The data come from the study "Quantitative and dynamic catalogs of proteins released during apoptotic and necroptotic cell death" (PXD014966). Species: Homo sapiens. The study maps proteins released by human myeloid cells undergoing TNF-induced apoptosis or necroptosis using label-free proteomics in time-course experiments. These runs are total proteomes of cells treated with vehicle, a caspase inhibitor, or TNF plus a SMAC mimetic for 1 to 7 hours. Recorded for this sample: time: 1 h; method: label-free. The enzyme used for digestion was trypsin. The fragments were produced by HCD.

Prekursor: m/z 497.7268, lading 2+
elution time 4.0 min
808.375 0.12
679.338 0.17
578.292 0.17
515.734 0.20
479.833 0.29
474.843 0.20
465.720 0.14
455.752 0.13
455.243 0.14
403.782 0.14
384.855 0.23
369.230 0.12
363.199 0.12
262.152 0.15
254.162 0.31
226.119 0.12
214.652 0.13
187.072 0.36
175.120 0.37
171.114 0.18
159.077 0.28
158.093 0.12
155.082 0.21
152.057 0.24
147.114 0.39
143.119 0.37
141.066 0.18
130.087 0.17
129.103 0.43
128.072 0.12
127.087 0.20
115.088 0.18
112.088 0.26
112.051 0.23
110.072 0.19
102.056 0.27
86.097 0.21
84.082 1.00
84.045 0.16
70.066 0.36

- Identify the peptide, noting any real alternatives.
  ADETNTTSR
Est. probability: 99%

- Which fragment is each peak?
  84.045: imm(E-H2O), 102.056: imm(E), 112.088: imm(R-NH3), 158.093: y1-NH3, 159.077: a2, 175.120: y1, 187.072: b2, 262.152: y2, 363.199: y3, 578.292: y5, 679.338: y6, 808.375: y7